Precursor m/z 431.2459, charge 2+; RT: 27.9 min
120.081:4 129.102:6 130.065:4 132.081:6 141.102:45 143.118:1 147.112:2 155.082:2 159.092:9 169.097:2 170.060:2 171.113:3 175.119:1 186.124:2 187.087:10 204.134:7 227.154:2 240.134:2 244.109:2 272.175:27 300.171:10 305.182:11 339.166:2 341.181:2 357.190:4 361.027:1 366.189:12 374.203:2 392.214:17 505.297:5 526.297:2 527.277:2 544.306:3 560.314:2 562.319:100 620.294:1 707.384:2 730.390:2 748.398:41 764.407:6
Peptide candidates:
* LWGLSTGK (confidence 99%)
Modifications: none
Molecular formula: C40H64N10O11
Calculated monoisotopic mass: 860.4756 Da
Error: +1.9 ppm
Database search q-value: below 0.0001
Order not shown by the fragments: none
Ion assignments: {"129.102": "y1-H2O", "143.118": "GL-CO internal", "147.112": "y1", "159.092": "W immonium", "171.113": "GL internal", "186.124": "y2-H2O", "204.134": "y2", "244.109": "WG internal", "272.175": "a2", "300.171": "b2", "305.182": "y3", "357.190": "b3", "366.189": "y7-NH3²⁺", "374.203": "y4-H2O", "392.214": "y4", "505.297": "y5", "544.306": "y6-H2O", "562.319": "y6", "730.390": "y7-H2O", "748.398": "y7"}

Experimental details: The sample material stems from Akkermansia muciniphila ATCC BAA-835. Experimental condition: strain: MucT (ATCC BAA-835); material: cells; medium: basal medium; treatment: vehicle control; time: 21 h. Protease used: trypsin. The spectra come from Orbitrap Exploris 480, and fragmentation was by HCD.